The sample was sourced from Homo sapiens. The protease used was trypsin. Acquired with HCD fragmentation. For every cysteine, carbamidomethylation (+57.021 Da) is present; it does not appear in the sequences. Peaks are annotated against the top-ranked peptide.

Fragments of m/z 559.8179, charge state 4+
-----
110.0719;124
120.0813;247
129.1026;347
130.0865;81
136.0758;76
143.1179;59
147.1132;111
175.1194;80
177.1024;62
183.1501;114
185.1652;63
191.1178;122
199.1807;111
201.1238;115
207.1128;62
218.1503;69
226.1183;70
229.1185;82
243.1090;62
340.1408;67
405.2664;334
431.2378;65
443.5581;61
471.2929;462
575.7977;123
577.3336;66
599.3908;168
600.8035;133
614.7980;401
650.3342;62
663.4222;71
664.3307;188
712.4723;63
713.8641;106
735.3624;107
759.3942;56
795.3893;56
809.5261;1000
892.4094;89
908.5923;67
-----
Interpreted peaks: 809.5261: y(7); 471.2929: y(4); 129.1026: y(1)-H2O; 405.2664: y(7)^2; 120.0813: imm(F); 599.3908: y(5); 110.0719: imm(H); 147.1132: y(1); 130.0865: y(1)-NH3; 663.4222: internal PIKPQV; 226.1183: internal PQ; 908.5923: y(8); 712.4723: y(6); 243.1090: internal ANG
Candidates:
1. (+42.01)-AFNKPHLANGHVVPIKPQVK | fairly high, 90%
Modifications: acetylation on the N-terminus
Molecular formula: C104H166N30O25
Calculated monoisotopic mass: 2235.2640 Da
Error: -9.6 ppm
Share of listed intensity explained: 55%
Cleavages seen: 6 of 19
Source protein: Mitotic interactor and substrate of PLK1 (MISP, Q8IVT2)
Location: 233-252
Species: Homo sapiens